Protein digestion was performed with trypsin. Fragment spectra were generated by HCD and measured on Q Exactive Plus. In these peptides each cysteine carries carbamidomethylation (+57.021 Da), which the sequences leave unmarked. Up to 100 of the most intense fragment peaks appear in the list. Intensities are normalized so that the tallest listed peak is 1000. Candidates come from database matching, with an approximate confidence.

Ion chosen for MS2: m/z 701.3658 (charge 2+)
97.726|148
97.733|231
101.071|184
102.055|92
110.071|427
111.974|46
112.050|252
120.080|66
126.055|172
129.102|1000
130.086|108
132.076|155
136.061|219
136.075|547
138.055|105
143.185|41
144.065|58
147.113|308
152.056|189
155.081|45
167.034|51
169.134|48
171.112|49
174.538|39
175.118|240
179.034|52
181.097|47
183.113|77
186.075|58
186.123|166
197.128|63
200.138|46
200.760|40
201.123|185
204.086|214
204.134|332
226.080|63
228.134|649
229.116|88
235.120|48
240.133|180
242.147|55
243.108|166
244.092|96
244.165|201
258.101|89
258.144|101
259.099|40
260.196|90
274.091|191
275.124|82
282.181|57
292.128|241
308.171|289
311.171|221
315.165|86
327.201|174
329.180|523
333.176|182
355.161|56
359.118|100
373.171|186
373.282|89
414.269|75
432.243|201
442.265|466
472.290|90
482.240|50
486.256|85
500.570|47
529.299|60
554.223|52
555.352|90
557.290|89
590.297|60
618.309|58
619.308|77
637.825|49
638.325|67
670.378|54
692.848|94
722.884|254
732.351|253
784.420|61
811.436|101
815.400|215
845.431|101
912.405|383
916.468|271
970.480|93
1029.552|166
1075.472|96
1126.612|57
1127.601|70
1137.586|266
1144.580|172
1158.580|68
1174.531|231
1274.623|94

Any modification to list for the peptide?
None.

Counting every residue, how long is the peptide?
Peptide length = 13 residues.

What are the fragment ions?
147.113 is y1, 204.134 is y2, 333.176 is y3, 432.243 is y4, 618.309 is y6, 732.351 is y7, 845.431 is y8, 916.468 is y9, 1029.552 is y10, 1144.580 is y11, 258.144 is b2, 373.171 is b3, 486.256 is b4, 557.290 is b5, 670.378 is b6, 784.420 is b7, 970.480 is b9, 129.102 is y1-H2O, 130.086 is y1-NH3, 186.123 is y2-H2O, 315.165 is y3-H2O, 240.133 is b2-H2O, 355.161 is b3-H2O, 619.308 is b12-H2O(2+), 529.299 is a5, 692.848 is precursor-NH3(2+), 102.055 is imm(E)

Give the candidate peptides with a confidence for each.
#1 KEDIAINGEVEGK (0.99)

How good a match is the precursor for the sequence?
The calculated m/z is 701.3646, so the error is +1.7 ppm.

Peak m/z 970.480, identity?
Identity of m/z 970.480: b9 - the first 9 residues (KEDIAINGE), charge 1+.

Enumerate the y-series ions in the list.
y1, y2, y3, y4, y6, y7, y8, y9, y10 and y11.

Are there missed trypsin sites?
Yes; the enzyme missed 1, after K1.